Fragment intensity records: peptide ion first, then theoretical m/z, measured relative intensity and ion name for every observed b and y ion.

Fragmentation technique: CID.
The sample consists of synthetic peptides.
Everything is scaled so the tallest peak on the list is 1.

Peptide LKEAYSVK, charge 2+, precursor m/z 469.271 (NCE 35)
m/z 147.113; intensity 0.020; annotation y1
m/z 242.186; intensity 0.150; annotation b2
m/z 333.213; intensity 0.040; annotation y3
m/z 371.229; intensity 0.080; annotation b3
m/z 412.729; intensity 0.360; annotation y7 2+
m/z 442.266; intensity 0.020; annotation b4
m/z 496.277; intensity 0.050; annotation y4
m/z 567.314; intensity 0.180; annotation y5
m/z 605.329; intensity 0.020; annotation b5
m/z 696.356; intensity 1.000; annotation y6
m/z 791.430; intensity 0.050; annotation b7
m/z 824.451; intensity 0.050; annotation y7

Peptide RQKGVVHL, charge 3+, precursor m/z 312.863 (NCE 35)
m/z 132.102; intensity 0.090; annotation y1
m/z 234.152; intensity 0.020; annotation y4 2+
m/z 235.645; intensity 0.040; annotation b4 2+
m/z 262.663; intensity 0.040; annotation y5 2+
m/z 269.161; intensity 0.240; annotation y2
m/z 285.167; intensity 0.130; annotation b2
m/z 326.711; intensity 0.020; annotation y6 2+
m/z 334.714; intensity 0.060; annotation b6 2+
m/z 368.229; intensity 0.180; annotation y3
m/z 403.243; intensity 1.000; annotation b7 2+
m/z 413.262; intensity 0.180; annotation b3
m/z 467.298; intensity 0.040; annotation y4
m/z 524.319; intensity 0.110; annotation y5

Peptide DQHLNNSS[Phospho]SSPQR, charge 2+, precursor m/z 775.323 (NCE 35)
m/z 381.152; intensity 0.030; annotation b3
m/z 400.230; intensity 0.050; annotation y3
m/z 487.262; intensity 0.050; annotation y4
m/z 488.680; intensity 0.010; annotation b8 2+
m/z 494.236; intensity 0.030; annotation b4
m/z 608.279; intensity 0.030; annotation b5
m/z 653.780; intensity 0.080; annotation y11 2+
m/z 717.810; intensity 1.000; annotation y12 2+
m/z 722.322; intensity 0.030; annotation b6
m/z 741.293; intensity 0.010; annotation y6
m/z 809.354; intensity 0.020; annotation b7
m/z 828.325; intensity 0.010; annotation y7
m/z 942.368; intensity 0.020; annotation y8
m/z 1056.411; intensity 0.040; annotation y9
m/z 1169.495; intensity 0.020; annotation y10

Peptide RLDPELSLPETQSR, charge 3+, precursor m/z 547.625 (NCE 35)
m/z 262.151; intensity 0.010; annotation y2
m/z 359.180; intensity 0.460; annotation y6 2+
m/z 362.703; intensity 0.020; annotation b6 2+
m/z 390.210; intensity 0.010; annotation y3
m/z 406.219; intensity 0.060; annotation b7 2+
m/z 415.722; intensity 0.050; annotation y7 2+
m/z 459.238; intensity 0.010; annotation y8 2+
m/z 462.761; intensity 0.180; annotation b8 2+
m/z 491.257; intensity 0.040; annotation y4
m/z 511.287; intensity 0.020; annotation b9 2+
m/z 515.780; intensity 0.020; annotation y9 2+
m/z 611.315; intensity 0.020; annotation b5
m/z 620.300; intensity 0.020; annotation y5
m/z 626.333; intensity 0.020; annotation b11 2+
m/z 690.362; intensity 0.030; annotation b12 2+
m/z 717.353; intensity 1.000; annotation y6
m/z 724.399; intensity 0.030; annotation b6
m/z 733.878; intensity 0.010; annotation b13 2+
m/z 811.431; intensity 0.110; annotation b7
m/z 924.515; intensity 0.180; annotation b8

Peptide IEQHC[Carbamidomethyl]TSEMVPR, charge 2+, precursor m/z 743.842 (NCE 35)
m/z 243.134; intensity 0.033; annotation b2
m/z 272.172; intensity 0.333; annotation y2
m/z 371.240; intensity 0.167; annotation y3
m/z 490.220; intensity 0.033; annotation y8 2+
m/z 502.281; intensity 0.267; annotation y4
m/z 508.251; intensity 0.133; annotation b4
m/z 558.750; intensity 0.583; annotation y9 2+
m/z 622.779; intensity 0.200; annotation y10 2+
m/z 631.323; intensity 0.100; annotation y5
m/z 668.282; intensity 0.200; annotation b5
m/z 687.300; intensity 0.167; annotation y11 2+
m/z 718.355; intensity 0.267; annotation y6
m/z 769.330; intensity 0.067; annotation b6
m/z 819.403; intensity 0.567; annotation y7
m/z 856.362; intensity 0.050; annotation b7
m/z 979.434; intensity 1.000; annotation y8
m/z 985.404; intensity 0.167; annotation b8
m/z 1116.492; intensity 0.683; annotation y9
m/z 1215.513; intensity 0.533; annotation b10
m/z 1244.551; intensity 0.083; annotation y10
m/z 1312.566; intensity 0.017; annotation b11

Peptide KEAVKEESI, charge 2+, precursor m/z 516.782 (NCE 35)
m/z 219.134; intensity 0.180; annotation y2
m/z 258.145; intensity 0.170; annotation b2
m/z 329.182; intensity 0.080; annotation b3
m/z 348.177; intensity 0.020; annotation y3
m/z 407.719; intensity 0.060; annotation b7 2+
m/z 428.250; intensity 0.390; annotation b4
m/z 451.235; intensity 0.360; annotation b8 2+
m/z 452.735; intensity 0.050; annotation y8 2+
m/z 477.219; intensity 0.070; annotation y4
m/z 556.345; intensity 0.170; annotation b5
m/z 605.314; intensity 0.330; annotation y5
m/z 685.388; intensity 0.080; annotation b6
m/z 704.383; intensity 0.180; annotation y6
m/z 775.420; intensity 0.780; annotation y7
m/z 814.430; intensity 0.240; annotation b7
m/z 901.463; intensity 0.070; annotation b8
m/z 904.462; intensity 1.000; annotation y8

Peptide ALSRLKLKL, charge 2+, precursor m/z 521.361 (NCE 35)
m/z 185.128; intensity 0.030; annotation b2
m/z 260.197; intensity 0.140; annotation y2
m/z 373.281; intensity 0.050; annotation y3
m/z 391.766; intensity 0.050; annotation b7 2+
m/z 428.262; intensity 0.030; annotation b4
m/z 429.300; intensity 0.030; annotation y7 2+
m/z 455.813; intensity 1.000; annotation b8 2+
m/z 485.842; intensity 0.020; annotation y8 2+
m/z 501.376; intensity 0.020; annotation y4
m/z 541.346; intensity 0.020; annotation b5
m/z 614.460; intensity 0.010; annotation y5
m/z 669.441; intensity 0.220; annotation b6
m/z 782.525; intensity 0.300; annotation b7
m/z 857.593; intensity 0.040; annotation y7

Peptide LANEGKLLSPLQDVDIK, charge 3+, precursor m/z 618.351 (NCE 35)
m/z 185.128; intensity 0.060; annotation b2
m/z 260.197; intensity 0.130; annotation y2
m/z 359.193; intensity 0.020; annotation y6 2+
m/z 375.224; intensity 0.030; annotation y3
m/z 415.735; intensity 0.010; annotation y7 2+
m/z 420.253; intensity 0.040; annotation b8 2+
m/z 463.769; intensity 0.630; annotation b9 2+
m/z 474.292; intensity 0.040; annotation y4
m/z 507.777; intensity 0.480; annotation y9 2+
m/z 512.295; intensity 0.030; annotation b10 2+
m/z 564.319; intensity 0.070; annotation y10 2+
m/z 568.837; intensity 0.070; annotation b11 2+
m/z 589.319; intensity 0.070; annotation y5
m/z 690.380; intensity 0.010; annotation b13 2+
m/z 717.378; intensity 0.130; annotation y6
m/z 726.414; intensity 0.090; annotation b7
m/z 739.914; intensity 0.010; annotation b14 2+
m/z 797.428; intensity 0.130; annotation b15 2+
m/z 830.462; intensity 0.040; annotation y7
m/z 834.962; intensity 1.000; annotation y15 2+
m/z 839.499; intensity 0.220; annotation b8
m/z 853.970; intensity 0.010; annotation b16 2+
m/z 870.481; intensity 0.170; annotation y16 2+
m/z 926.531; intensity 0.230; annotation b9
m/z 927.515; intensity 0.330; annotation y8
m/z 1014.547; intensity 0.120; annotation y9
m/z 1127.631; intensity 0.010; annotation y10